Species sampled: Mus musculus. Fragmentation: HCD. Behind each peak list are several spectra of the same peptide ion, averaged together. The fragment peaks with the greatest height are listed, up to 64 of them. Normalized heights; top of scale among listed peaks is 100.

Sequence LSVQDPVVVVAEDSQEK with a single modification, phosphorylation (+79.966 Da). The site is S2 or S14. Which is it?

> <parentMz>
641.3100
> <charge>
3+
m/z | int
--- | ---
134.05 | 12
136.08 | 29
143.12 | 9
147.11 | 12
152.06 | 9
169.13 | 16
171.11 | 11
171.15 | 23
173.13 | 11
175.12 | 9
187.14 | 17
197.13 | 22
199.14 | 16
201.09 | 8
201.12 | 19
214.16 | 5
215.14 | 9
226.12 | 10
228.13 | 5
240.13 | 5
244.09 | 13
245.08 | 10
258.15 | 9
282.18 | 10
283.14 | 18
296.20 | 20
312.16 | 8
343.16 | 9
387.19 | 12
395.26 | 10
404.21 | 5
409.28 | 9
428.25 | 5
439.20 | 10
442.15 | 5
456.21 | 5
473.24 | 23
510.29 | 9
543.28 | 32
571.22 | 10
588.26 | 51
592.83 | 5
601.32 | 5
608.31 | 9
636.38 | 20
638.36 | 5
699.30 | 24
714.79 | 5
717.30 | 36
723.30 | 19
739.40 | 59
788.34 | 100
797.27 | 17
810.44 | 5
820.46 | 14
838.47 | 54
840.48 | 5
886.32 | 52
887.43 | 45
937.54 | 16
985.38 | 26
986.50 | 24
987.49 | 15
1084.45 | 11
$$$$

The site turns out to be S14: LSVQDPVVVVAEDS[Phospho]QEK. The assignment to S14 agrees with b7 at 739.40, b8 at 838.47 and y7 at 886.32, while the assignment to S2 does not.

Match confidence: confident
Assignments:
mz,ion
143.12,internal-VA-CO
147.11,y1
169.13,internal-PV-CO
171.11,internal-VA
171.15,internal-VV-CO
173.13,a2
197.13,internal-PV
199.14,internal-VV
201.09,internal-AE
201.12,b2
228.13,internal-VQ
244.09,internal-QD
245.08,internal-ED
258.15,y2-H2O
282.18,b3-H2O
296.20,internal-PVV
312.16,internal-DPV
343.16,internal-VQD
387.19,y3-NH3
395.26,internal-PVVV
404.21,y3
428.25,b4
473.24,y4-H3PO4
543.28,b5
571.22,y4
588.26,y5-H3PO4
717.30,y6-H3PO4
739.40,b7
788.34,y7-H3PO4
797.27,y6-H2O
820.46,b8-H2O
838.47,b8
886.32,y7
937.54,b9
985.38,y8
986.50,y9-H3PO4
987.49,y9-H3PO4 M+1
1084.45,y9